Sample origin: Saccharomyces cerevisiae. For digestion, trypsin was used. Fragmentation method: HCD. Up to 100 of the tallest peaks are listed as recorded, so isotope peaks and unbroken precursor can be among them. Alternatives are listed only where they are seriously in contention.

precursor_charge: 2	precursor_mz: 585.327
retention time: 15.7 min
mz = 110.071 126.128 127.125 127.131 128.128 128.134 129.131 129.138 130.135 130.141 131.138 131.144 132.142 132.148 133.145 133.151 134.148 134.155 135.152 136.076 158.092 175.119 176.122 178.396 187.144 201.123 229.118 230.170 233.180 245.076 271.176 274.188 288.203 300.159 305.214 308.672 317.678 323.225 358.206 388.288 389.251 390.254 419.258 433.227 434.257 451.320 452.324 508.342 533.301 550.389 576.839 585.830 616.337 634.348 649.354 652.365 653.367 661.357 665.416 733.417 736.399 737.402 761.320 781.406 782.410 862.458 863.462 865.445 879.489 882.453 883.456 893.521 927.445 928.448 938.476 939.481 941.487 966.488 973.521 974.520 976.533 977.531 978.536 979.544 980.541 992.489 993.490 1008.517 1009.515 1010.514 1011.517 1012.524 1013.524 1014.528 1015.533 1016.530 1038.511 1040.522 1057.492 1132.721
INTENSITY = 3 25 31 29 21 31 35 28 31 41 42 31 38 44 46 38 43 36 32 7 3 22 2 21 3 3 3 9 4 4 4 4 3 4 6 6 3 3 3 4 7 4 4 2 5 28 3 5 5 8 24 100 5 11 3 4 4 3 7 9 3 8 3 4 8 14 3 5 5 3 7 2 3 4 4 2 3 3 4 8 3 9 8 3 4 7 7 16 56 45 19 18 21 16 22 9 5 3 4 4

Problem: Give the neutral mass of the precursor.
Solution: The value is 1168.639 Da, the product of (m/z − 1.00728) and 2.

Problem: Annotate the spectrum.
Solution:
mz,ion
126.128,reporter
127.125,reporter
127.131,reporter
128.128,reporter
128.134,reporter
129.131,reporter
129.138,reporter
130.135,reporter
130.141,reporter
131.138,reporter
131.144,reporter
132.142,reporter
132.148,reporter
133.145,reporter
133.151,reporter
134.148,reporter
134.155,reporter
135.152,reporter
158.092,y1-NH3
175.119,y1
176.122,y1 iso1
271.176,y2-NH3
288.203,y2
305.214,cleaved tag
389.251,y3
390.254,y3 iso1
434.257,b1
634.348,b3-H2O
652.365,b3
736.399,y6
781.406,b4
882.453,b5
977.531,b6-H2O
978.536,b6-H2O iso1
979.544,b6-H2O iso2

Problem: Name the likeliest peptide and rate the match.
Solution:
- [TMTpro]-EFAETLR: 99%

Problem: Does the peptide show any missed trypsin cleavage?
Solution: There are none.

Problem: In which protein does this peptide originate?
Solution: Cysteine proteinase 1, mitochondrial (LAP3, Q01532), residues 215 to 221.

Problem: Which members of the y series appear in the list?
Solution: y1, y2, y3 and y6.

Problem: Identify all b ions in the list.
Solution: b1, b3, b4 and b5.